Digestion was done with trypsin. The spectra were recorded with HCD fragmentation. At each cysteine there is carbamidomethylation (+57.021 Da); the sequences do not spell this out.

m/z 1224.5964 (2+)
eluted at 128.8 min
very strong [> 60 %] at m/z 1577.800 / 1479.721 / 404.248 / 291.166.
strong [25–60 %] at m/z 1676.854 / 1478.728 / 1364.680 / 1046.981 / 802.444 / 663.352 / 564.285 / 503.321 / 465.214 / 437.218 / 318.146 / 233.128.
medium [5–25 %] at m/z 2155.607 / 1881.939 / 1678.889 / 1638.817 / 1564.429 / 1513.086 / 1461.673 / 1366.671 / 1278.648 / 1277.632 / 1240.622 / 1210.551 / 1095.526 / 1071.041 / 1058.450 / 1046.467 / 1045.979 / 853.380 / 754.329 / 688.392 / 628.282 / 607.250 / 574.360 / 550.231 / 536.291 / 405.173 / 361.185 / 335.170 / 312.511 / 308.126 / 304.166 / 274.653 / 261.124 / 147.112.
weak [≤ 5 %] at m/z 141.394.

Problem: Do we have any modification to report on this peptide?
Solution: Negative.

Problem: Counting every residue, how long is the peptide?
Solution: Number of residues: 23.

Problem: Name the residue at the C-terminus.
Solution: It is lysine (K).

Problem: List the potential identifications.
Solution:
1. GSYPYGFVVNSDNFVNNAVLGSK - high, 99%

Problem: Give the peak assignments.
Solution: y1 147.112, y3 291.166, y4 404.248, y5 503.321, y6 574.360, y7 688.392, y8 802.444, y12 1277.632, y13 1364.680, y14 1478.728, y15 1577.800, y16 1676.854, y20^2+ 1071.041, b3 308.126, b4 405.173, y14-NH3 1461.673, b5-H2O 550.231, b6-H2O 607.250, b7-H2O 754.329, b8-H2O 853.380, YP-CO internal 233.128, YP internal 261.124, GFV internal 304.166, PYG internal 318.146, NFV internal 361.185, PYGF internal 465.214, PYGFV internal 564.285, PYGFVV internal 663.352, y14 M+1 1479.721

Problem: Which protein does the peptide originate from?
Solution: DUF1585 domain-containing protein (Bd2532, Q6MK78, Bdellovibrio bacteriovorus), residues 506 to 528.

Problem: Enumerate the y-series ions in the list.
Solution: y1, y3, y4, y5, y6, y7, y8, y12, y13, y14, y15, y16 and y20.